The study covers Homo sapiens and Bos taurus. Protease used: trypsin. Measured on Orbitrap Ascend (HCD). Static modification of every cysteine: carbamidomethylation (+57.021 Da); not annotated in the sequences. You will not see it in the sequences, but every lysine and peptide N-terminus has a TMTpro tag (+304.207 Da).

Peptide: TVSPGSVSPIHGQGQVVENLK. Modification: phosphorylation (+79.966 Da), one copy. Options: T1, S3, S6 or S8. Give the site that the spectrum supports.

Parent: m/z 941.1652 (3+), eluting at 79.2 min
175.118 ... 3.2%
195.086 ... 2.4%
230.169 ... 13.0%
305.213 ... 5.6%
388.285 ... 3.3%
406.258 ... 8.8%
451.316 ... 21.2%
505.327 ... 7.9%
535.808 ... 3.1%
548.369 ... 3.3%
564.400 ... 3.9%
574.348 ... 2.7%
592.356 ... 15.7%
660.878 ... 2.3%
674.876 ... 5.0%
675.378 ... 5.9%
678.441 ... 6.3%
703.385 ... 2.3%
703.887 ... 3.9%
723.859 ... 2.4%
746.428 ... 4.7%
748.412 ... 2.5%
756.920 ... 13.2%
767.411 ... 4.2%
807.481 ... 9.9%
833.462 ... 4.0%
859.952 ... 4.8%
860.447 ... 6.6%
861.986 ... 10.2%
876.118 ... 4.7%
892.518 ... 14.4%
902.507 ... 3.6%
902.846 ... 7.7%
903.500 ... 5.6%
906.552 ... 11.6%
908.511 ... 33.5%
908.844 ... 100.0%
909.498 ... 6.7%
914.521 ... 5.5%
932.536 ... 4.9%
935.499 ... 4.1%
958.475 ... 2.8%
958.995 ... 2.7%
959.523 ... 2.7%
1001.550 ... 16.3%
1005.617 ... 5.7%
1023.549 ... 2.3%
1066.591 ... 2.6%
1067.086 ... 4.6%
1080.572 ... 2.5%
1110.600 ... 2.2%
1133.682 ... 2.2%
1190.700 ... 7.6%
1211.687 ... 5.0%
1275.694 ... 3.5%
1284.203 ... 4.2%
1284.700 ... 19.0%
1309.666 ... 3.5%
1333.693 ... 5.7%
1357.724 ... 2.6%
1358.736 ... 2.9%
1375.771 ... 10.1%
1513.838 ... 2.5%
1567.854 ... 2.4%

The site is S8: TVSPGSVS(+79.97)PIHGQGQVVENLK. Placement on S8 fits b6 at 833.462 and b7 at 932.536; placement on S6 does not. The ion evidence from b3 at 592.356, b5 at 746.428 and b7 at 932.536 matches a modified S8 and not a modification on S3. S8 accounts for b1 at 406.258, b2 at 505.327 and b3 at 592.356, which T1 cannot do.

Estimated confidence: 99%
Matched peaks: 195.086 -> internal HG, 305.213 -> intact tag, 406.258 -> b1, 451.316 -> y1, 505.327 -> b2, 564.400 -> y2, 574.348 -> b3-H2O, 592.356 -> b3, 674.876 -> b11-H3PO4^2+, 675.378 -> b11-H3PO4^2+ iso1, 678.441 -> y3, 703.385 -> b12-H3PO4^2+, 703.887 -> b12-H3PO4^2+ iso1, 723.859 -> b11^2+, 746.428 -> b5, 748.412 -> y11-NH3^2+, 756.920 -> y11^2+, 767.411 -> b13-H3PO4^2+, 807.481 -> y4, 833.462 -> b6, 859.952 -> b15-H3PO4^2+, 860.447 -> b15-H3PO4^2+ iso1, 861.986 -> y13^2+, 906.552 -> y5, 908.511 -> precursor-H3PO4^3+, 908.844 -> precursor-H3PO4^3+ iso1, 914.521 -> b7-H2O, 932.536 -> b7, 935.499 -> precursor-NH3^3+, 958.475 -> b16^2+, 1001.550 -> b8-H3PO4, 1005.617 -> y6, 1023.549 -> b18-H3PO4^2+, 1066.591 -> y18-H3PO4^2+, 1067.086 -> y18-H3PO4^2+ iso1, 1080.572 -> b19-H3PO4^2+, 1133.682 -> y7, 1190.700 -> y8, 1211.687 -> b10-H3PO4, 1309.666 -> b10, 1358.736 -> y10-NH3, 1375.771 -> y10